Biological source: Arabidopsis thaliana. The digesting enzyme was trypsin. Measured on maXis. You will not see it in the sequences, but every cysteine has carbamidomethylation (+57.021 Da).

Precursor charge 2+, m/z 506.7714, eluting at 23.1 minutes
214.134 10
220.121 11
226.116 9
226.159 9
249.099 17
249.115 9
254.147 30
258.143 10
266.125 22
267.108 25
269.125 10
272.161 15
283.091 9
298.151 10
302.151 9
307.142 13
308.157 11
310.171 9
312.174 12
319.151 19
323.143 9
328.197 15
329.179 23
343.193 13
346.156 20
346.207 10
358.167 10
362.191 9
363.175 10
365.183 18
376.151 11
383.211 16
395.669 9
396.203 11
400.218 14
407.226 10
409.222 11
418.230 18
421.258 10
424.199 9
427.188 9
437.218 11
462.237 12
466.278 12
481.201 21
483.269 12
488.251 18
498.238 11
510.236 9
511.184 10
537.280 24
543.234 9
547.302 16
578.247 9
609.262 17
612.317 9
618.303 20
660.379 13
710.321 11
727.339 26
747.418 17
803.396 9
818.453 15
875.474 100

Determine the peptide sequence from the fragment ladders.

Precursor record: m/z 506.7714 | charge 2+ | neutral mass 1011.528 Da.

y ladder (C-terminus first), start = water + proton (19.018):
y ion 363.175: +344.157 = a gap, left open
y ion 547.302: +184.127 = a gap consistent with A + L/I
y ion 660.379: +113.077 = L/I
y ion 747.418: +87.039 = S
y ion 818.453: +71.035 = A
y ion 875.474: +57.021 = G
Final y -> MH+: 137.06 = H

Stepping through the b ions from the N-terminus, beginning from a proton (1.007):
b ion 266.125: +265.118 = a gap consistent with H + Q
b ion 537.280: +271.155 = a gap, left open

Between the cleavages of b 537.280 and y 547.302, by the precursor mass: 71.04 = A
Between the cleavages of b 537.280 and y 363.175, by the precursor mass: 113.09 = L/I

Partial sequence: HGASLAL<344.157>. I and L are not distinguished.

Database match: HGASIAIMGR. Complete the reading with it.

344.157 Da is MGR, whose residues add up to 344.163.
Whole peptide: calculated 1011.528 Da, measured 1011.528.

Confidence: very high, 99%
What each peak is: internal-ASI-H2O at 254.147; b3 at 266.125; internal-ASI at 272.161; internal-IMG at 302.151; internal-GASI at 329.179; y3-NH3 at 346.156; y3 at 363.175; b6 at 537.280; y5 at 547.302; y6 at 660.379; y7 at 747.418; y8 at 818.453; y9 at 875.474